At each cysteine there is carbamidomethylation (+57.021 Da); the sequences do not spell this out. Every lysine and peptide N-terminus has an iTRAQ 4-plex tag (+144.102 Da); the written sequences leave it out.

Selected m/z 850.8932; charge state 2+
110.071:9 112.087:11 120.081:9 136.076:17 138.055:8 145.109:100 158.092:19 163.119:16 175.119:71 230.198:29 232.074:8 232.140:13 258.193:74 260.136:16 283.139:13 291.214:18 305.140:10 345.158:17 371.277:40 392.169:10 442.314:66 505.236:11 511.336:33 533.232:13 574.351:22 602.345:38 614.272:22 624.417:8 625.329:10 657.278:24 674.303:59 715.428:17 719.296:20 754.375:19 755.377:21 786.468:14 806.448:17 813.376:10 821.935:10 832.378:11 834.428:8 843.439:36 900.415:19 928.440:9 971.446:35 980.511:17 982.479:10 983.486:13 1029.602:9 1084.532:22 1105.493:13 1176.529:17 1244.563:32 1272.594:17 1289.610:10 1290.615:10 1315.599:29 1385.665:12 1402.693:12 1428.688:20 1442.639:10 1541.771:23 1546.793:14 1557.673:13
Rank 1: N[Deamidated]GSEADIDESLYSR
Reliability: secure
PTMs: deamidation on N1
Elemental formula: C67[13C]3H109N18[15N]O30
Calculated mass: 1699.7659 Da
Precursor error: +3.5 ppm
Explained intensity: 26%
Cleavages seen: 7 of 13
From protein: Ubiquitin-like modifier-activating enzyme 1 (Uba1, Q02053)
Location: 44-57
Residues whose order the peaks leave open: G2-E4, A5-D6, S10-S13
Fragment annotation:
112.087,Imm-R-NH3
136.076,Imm-Y
145.109,whole tag
158.092,y_1-NH3
175.119,y_1
232.140,a_1
260.136,b_1
505.236,a_4
533.232,b_4
625.329,y_5
719.296,b_6
754.375,y_6
832.378,b_7
982.479,y_8
983.486,y_8+i

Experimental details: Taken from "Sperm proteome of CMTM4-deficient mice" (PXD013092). organism=Mus musculus. Experimental condition: material: sperm; itraq mix: Cmtm4 knockout and wild type. The digest was prepared with trypsin. Measurements were performed with Q Exactive as the instrument.